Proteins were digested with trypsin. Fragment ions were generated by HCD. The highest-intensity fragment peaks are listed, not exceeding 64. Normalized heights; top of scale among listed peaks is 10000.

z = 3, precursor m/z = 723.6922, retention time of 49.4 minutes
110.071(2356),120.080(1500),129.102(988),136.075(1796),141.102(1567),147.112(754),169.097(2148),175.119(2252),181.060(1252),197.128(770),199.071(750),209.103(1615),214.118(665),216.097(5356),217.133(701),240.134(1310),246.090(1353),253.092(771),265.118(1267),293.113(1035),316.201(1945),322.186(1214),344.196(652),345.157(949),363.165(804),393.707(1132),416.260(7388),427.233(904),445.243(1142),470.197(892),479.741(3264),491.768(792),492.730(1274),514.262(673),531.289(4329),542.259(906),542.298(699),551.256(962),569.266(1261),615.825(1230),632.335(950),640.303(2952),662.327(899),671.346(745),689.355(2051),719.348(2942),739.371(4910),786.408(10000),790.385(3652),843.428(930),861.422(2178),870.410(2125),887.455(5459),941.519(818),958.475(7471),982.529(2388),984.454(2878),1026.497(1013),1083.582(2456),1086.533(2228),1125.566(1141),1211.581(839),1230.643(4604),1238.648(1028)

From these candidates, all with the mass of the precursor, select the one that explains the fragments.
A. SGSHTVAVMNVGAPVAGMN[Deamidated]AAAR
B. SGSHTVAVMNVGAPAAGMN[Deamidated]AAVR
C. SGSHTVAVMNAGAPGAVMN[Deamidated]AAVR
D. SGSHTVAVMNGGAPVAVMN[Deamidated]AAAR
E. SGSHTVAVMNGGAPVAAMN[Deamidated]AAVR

The answer is SGSHTVAVMNVGAPAAGMN[Deamidated]AAVR, option B.

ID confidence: confident, 99%
Matched peaks: y1 = 175.12 | y4 = 416.26 | y5 = 531.29 | y6 = 662.33 | y7 = 719.35 | y8 = 790.39 | y9 = 861.42 | y10 = 958.48 | y10 2+ = 479.74 | y12 = 1086.53 | b5 = 470.20 | b6 = 569.27 | b7 = 640.30 | b8 = 739.37 | b9 = 870.41 | b10 = 984.45 | b10 2+ = 492.73 | b11 2+ = 542.26 | b13 = 1211.58 | y5-NH3 = 514.26 | b6-H2O = 551.26 | AP-CO internal = 141.10 | AP internal = 169.10 | NV internal = 214.12 | APA internal = 240.13 | MN internal = 246.09 | VMN internal = 345.16 | H immonium = 110.07